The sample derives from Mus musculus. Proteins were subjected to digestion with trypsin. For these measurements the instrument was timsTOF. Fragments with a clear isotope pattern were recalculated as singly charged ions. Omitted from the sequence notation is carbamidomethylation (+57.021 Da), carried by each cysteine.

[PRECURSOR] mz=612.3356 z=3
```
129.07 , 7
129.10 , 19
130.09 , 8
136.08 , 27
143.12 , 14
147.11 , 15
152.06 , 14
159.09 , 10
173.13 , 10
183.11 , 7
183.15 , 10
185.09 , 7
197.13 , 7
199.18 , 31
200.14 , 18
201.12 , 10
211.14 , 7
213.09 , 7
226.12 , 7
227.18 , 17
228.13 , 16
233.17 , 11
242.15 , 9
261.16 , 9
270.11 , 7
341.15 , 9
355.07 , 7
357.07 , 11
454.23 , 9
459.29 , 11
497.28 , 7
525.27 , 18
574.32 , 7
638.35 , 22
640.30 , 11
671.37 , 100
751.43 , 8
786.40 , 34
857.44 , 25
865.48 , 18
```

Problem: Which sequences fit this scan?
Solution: LLGPDAAINLADPDGALAK [0.99]

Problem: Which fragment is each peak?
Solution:
y1 147.11
y5 459.29
y6 574.32
y7 671.37
y8 786.40
y9 857.44
b2 227.18
b7 638.35
b8 751.43
b9 865.48
y1-H2O 129.10
y1-NH3 130.09
y2-H2O 200.14
y2-NH3 201.12
a2 199.18
int GA 129.07
int PD-CO 185.09
int PD 213.09
int IN 228.13
int GAL 242.15
int GPD 270.11
int GPDA 341.15
int PDGAL 454.23
int PDGALA 525.27

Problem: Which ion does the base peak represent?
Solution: The ion y7 gives the peak at m/z 671.37; it corresponds to the last 7 residues (PDGALAK), charge 1+.

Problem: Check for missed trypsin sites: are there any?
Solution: None were missed.

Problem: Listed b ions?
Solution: b2, b7, b8 and b9.

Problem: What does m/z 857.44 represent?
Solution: m/z 857.44, ion y9, the last 9 residues (ADPDGALAK), charge 1+.